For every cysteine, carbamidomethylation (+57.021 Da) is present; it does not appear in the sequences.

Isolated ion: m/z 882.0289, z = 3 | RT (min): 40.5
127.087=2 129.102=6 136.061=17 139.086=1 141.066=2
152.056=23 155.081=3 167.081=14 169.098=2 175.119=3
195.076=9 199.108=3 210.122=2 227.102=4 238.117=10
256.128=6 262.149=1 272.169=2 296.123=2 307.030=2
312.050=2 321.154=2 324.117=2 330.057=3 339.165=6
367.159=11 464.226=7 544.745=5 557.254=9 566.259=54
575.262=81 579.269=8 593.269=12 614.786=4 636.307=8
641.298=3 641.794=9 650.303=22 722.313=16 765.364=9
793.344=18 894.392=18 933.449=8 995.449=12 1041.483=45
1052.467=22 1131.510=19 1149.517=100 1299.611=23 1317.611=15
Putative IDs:
* AS(+79.97)PEPQRENAS(+79.97)PAPGTTAEEAMSR: firm
Formula: C100H164N32O46P2S
Precursor mass error: -0.9 ppm
Share of listed intensity explained: 78%
Backbone bonds with an ion: 11 of 23
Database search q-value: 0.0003
From protein: Large proline-rich protein BAG6 (BAG6, P46379)
Protein positions: 963-986
Precursor neutral mass: 2643.065 Da
Order taken from the database: A1-S11, P12-A13, A21-M22
Peak labels: 127.087 [int(PG-CO)] | 141.066 [b(2)-H3PO4] | 155.081 [int(PG)] | 169.098 [int(PA)] | 175.119 [y(1)] | 199.108 [int(PE-CO)] | 227.102 [int(PE)] | 238.117 [b(3)-H3PO4] | 256.128 [int(PGT)] | 262.149 [y(2)] | 367.159 [b(4)-H3PO4] | 464.226 [y(4)] | 557.254 [int(PGTTAE)] | 566.259 [y(11)-H2O(2+)] | 575.262 [y(11)(2+)] | 593.269 [y(5)] | 650.303 [y(13)-H2O(2+)] | 722.313 [y(6)] | 793.344 [y(7)] | 894.392 [y(8)] | 995.449 [y(9)] | 1041.483 [y(20)-H3PO4(2+)] | 1052.467 [y(10)] | 1131.510 [y(11)-H2O] | 1149.517 [y(11)] | 1299.611 [y(13)-H2O] | 1317.611 [y(13)]

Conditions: The sample was sourced from Homo sapiens. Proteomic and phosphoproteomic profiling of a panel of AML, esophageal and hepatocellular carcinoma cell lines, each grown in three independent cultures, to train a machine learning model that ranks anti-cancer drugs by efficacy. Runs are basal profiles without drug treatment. The sample: material: cancer cell line. The protein sample was treated with trypsin for digestion. Spectra were acquired on Q Exactive Plus.